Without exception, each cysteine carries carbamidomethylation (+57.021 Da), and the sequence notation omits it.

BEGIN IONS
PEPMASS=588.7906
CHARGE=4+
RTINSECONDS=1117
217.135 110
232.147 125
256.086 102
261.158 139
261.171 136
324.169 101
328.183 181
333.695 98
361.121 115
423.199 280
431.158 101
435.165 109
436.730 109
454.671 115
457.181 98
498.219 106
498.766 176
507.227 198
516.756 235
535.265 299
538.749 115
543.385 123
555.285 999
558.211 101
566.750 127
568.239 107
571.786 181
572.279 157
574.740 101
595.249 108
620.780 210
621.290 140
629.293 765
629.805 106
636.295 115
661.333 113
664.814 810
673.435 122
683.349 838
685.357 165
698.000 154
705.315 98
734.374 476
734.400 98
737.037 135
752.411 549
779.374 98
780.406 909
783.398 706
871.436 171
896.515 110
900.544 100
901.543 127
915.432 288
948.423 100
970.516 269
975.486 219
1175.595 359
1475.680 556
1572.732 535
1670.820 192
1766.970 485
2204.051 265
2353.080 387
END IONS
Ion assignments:
  734.37 y_7+
  871.44 y_8+
  970.52 y_9+
  324.17 y_9+++
  571.79 y_11++
  629.29 y_12++
  664.81 y_13++
  1475.68 y_14+
  1572.73 y_15+
  261.16 b_2+
  683.35 b_6+
  780.41 b_7+
  698.00 b_20+++
  620.78 y_12-NH3++
  423.20 LHDG internal
Assignment: FLLHDGPPFAN[Deamidated]GDVHMGTALNK [probable]
Mods: deamidation on N11 | Molecular formula: C106H158N28O31S | Theoretical neutral mass: 2351.1369 Da | Share of listed intensity explained: 40% | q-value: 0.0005 | Observed mass: 2351.133 Da | Residues the ladder does not order: F1-L2, L3-G6, G12-D13, M16-L20, N21-K22

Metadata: Sampled organism(s): Akkermansia muciniphila ATCC BAA-835. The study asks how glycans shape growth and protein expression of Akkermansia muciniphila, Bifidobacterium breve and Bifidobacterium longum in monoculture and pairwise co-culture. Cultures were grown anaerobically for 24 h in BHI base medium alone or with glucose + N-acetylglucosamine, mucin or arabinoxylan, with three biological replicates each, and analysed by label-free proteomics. Recorded for this sample: strain: ATCC BAA-835; treatment: monoculture; medium: BHI base medium; material: cell pellet; time: 24 h. Protease for the digest: trypsin. The peptides were measured on timsTOF Pro.